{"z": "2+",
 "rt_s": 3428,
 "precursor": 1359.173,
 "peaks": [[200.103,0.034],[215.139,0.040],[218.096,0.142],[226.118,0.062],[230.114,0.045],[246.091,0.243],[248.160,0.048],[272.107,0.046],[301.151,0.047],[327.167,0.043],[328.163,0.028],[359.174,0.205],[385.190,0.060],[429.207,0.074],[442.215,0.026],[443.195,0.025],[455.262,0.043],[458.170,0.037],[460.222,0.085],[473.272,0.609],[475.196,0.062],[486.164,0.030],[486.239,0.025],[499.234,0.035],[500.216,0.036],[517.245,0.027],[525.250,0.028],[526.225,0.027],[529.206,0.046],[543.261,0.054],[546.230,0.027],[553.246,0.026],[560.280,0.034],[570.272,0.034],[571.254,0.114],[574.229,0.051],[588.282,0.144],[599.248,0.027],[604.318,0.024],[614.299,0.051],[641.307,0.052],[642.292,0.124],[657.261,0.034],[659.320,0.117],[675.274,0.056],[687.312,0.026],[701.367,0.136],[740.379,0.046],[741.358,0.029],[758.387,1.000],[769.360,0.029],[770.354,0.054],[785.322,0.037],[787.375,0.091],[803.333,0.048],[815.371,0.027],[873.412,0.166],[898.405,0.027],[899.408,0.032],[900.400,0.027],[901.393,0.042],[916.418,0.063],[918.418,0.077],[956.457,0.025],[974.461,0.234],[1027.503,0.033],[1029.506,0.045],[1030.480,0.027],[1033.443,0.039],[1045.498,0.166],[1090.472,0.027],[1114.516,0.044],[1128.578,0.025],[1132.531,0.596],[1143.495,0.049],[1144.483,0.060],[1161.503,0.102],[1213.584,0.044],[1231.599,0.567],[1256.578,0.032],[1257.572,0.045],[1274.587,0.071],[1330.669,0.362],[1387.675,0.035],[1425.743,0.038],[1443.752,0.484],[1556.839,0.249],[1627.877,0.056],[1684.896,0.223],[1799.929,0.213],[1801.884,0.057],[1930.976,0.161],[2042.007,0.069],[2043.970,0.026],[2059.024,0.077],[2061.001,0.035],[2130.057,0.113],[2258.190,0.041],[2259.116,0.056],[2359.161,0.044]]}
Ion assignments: y2 +TK at 248.16, y4 +PQ at 473.27, y5 +M at 604.32, y6 +P at 701.37, y7 +G at 758.39, y8 +D at 873.41, y9 +T at 974.46, y10 +A at 1045.50, y11 +S at 1132.53, y12 +V at 1231.60, y13 +V at 1330.67, y14 +L at 1443.75, y15 +I at 1556.84, y16 +A at 1627.88, y17 +G at 1684.90, y18 +D at 1799.93, y19 +M at 1930.98, y20 +Q at 2059.02, y21 +A at 2130.06, y24 +TGA at 2359.16, b2 +NM at 246.09, b3 +I at 359.17, b4 +T at 460.22, b5 +G at 517.25, b6 +A at 588.28, b7 +A at 659.32, b8 +Q at 787.38, b9 +M at 918.42, b10 +D at 1033.44, b11 +G at 1090.47, b12 +A at 1161.50, b13 +I at 1274.59, b14 +L at 1387.68, y4-H2O at 455.26, y7-H2O at 740.38, y7-NH3 at 741.36, y9-H2O at 956.46, y11-H2O at 1114.52, y12-H2O at 1213.58, y14-H2O at 1425.74, y20-NH3 at 2042.01, b4-H2O at 442.22, b4-NH3 at 443.20, b5-H2O at 499.23, b5-NH3 at 500.22, b6-H2O at 570.27, b6-NH3 at 571.25, b7-H2O at 641.31, b7-NH3 at 642.29, b8-H2O at 769.36, b8-NH3 at 770.35, b9-H2O at 900.40, b9-NH3 at 901.39, b12-H2O at 1143.50, b12-NH3 at 1144.48, b13-H2O at 1256.58, b13-NH3 at 1257.57, a2 at 218.10, internal AQ at 200.10, internal IT at 215.14, internal PQ at 226.12, internal QT at 230.11, internal TGAA at 301.15, internal PQT at 327.17, internal GAAQ at 328.16
Candidate: NMITGAAQMDGAILVVSATDGPMPQTK - 99%
Modifications: none; Monoisotopic mass: 2716.3234 Da; Bonds covered: 23 of 26; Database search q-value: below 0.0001; Source protein: Elongation factor Tu (tuf, Q0RRS3); Protein positions: 93-119

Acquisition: Species of origin: Frankia alni ACN14a. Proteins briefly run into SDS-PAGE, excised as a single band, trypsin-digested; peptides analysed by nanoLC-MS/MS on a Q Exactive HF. Sample details: strain: ACN14a. Cleaved with trypsin.